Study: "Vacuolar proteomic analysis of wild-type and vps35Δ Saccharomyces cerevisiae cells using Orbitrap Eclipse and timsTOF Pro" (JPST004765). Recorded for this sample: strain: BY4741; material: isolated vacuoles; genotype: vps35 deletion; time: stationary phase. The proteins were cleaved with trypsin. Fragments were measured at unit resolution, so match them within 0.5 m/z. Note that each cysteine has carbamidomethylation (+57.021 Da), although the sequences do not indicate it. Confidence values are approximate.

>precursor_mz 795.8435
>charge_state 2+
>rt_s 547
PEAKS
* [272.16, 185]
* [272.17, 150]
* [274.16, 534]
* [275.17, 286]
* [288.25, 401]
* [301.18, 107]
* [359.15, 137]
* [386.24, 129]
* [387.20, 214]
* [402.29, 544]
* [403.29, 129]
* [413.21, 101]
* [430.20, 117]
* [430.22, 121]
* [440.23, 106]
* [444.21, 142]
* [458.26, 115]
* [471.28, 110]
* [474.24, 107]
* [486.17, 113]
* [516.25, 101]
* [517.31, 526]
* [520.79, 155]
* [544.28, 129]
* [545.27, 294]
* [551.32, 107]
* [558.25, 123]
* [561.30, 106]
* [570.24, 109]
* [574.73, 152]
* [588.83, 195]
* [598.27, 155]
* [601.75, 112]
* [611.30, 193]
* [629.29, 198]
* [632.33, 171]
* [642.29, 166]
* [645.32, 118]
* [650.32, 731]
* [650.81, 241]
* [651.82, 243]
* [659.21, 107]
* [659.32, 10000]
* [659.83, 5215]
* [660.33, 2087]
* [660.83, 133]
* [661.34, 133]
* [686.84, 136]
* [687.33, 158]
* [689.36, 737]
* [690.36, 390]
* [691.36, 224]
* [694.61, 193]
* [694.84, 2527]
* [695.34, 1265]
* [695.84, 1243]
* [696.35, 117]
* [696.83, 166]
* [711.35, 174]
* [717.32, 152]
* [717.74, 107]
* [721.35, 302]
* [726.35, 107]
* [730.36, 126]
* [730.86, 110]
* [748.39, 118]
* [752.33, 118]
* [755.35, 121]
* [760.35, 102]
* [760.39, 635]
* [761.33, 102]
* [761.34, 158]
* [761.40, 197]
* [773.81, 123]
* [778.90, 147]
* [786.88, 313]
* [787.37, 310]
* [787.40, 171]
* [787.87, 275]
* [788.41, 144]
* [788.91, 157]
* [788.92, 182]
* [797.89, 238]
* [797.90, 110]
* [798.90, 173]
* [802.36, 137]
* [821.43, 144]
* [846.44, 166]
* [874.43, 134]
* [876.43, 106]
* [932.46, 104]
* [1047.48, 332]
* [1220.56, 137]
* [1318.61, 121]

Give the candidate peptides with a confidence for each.
MAAPSSDGNAGDDNLR
Conf.: 0.99

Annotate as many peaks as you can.
y(2)+ 288.25, y(3)+ 402.29, y(6)+ 689.36, y(7)+ 760.39, y(13)++ 659.32, y(14)++ 694.84, b(3)+ 274.16, b(6)+ 545.27, b(7)+ 660.33, y(13)-H2O++ 650.32, y(15)-H2O++ 721.35, prec-H2O++ 786.88, y(3)+ 13C 403.29, y(6)+ 13C 690.36, y(7)+ 13C 761.33